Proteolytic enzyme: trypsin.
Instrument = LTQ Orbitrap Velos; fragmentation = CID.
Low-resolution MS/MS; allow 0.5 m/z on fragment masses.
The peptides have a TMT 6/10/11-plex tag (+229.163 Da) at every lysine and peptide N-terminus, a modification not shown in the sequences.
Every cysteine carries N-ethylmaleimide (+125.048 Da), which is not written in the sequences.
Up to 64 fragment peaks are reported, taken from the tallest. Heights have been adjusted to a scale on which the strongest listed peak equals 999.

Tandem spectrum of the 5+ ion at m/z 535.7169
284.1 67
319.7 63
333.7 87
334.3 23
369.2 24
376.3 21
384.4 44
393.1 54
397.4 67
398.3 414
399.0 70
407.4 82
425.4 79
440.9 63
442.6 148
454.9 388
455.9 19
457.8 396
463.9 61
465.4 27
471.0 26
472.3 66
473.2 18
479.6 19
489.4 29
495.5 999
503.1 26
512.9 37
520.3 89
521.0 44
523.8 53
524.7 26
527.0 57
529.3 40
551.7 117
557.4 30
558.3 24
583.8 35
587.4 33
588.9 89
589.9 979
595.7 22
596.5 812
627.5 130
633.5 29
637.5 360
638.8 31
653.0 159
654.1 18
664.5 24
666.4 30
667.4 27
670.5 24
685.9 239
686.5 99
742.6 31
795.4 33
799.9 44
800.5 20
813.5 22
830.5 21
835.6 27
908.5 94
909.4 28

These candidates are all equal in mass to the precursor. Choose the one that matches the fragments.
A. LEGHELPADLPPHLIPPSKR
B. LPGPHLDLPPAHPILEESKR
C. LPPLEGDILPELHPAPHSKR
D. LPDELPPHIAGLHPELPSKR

Answer: A
Count the b and y ions that match: 31 for A, 4 for B, 1 for C and 9 for D.

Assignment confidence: confident
Fragment assignments:
333.7	b4++
398.3	b5++
407.4	y5++
454.9	b6++
457.8	y10+++
472.3	b2
473.2	b2 13C
495.5	y11+++
520.3	y7++
529.3	b3
588.9	y8++
589.9	y14+++
596.5	b9++
627.5	y15+++
637.5	y9++
653.0	b10++
666.4	b4
685.9	y10++
742.6	y11++
795.4	b5
813.5	y5
835.6	y13++
908.5	b6
909.4	b6 13C